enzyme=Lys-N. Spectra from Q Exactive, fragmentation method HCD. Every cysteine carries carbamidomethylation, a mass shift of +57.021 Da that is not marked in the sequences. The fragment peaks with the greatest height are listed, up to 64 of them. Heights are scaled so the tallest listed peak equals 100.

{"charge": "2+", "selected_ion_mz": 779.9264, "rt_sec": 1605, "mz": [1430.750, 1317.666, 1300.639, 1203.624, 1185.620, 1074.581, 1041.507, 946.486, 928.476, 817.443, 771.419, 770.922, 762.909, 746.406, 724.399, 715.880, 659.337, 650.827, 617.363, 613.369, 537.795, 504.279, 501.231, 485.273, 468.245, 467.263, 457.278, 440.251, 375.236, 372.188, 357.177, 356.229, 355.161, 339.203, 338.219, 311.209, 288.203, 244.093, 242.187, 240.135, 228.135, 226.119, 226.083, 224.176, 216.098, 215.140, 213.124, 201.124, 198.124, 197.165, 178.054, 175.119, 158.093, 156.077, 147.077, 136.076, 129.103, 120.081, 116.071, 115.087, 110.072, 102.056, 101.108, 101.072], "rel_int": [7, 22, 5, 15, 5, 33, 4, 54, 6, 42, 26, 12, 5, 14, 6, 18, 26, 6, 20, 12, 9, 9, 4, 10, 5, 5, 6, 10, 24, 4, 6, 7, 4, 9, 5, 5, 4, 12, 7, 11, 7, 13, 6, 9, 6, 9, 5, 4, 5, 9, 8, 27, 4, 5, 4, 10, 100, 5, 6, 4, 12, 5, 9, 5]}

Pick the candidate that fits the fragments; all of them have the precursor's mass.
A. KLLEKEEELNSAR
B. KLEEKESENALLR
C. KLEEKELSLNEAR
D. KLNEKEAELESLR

(D)

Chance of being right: 0.99
Ion assignments: y1 (175.119) | y2 (288.203) | y3 (375.236) | y4 (504.279) | y5 (617.363) | y6 (746.406) | y7 (817.443) | y8 (946.486) | y9 (1074.581) | y9^2+ (537.795) | y10 (1203.624) | y11 (1317.666) | y11^2+ (659.337) | y12 (1430.750) | y12^2+ (715.880) | b2 (242.187) | b3 (356.229) | b4 (485.273) | b5 (613.369) | y1-17 (158.093) | y8-18 (928.476) | y10-18 (1185.620) | y11-17 (1300.639) | y11-17^2+ (650.827) | b2-18 (224.176) | b3-18 (338.219) | b3-17 (339.203) | b4-18 (467.263) | b4-17 (468.245) | b6-18 (724.399) | a1 (101.108) | a4 (457.278) | p-18^2+ (770.922) | p-17^2+ (771.419) | SL internal (201.124) | NE-28 internal (216.098) | NE-18 internal (226.083) | LN internal (228.135) | NE internal (244.093) | LNE internal (357.177) | NEK internal (372.188) | NEKE internal (501.231) | immonium E (102.056)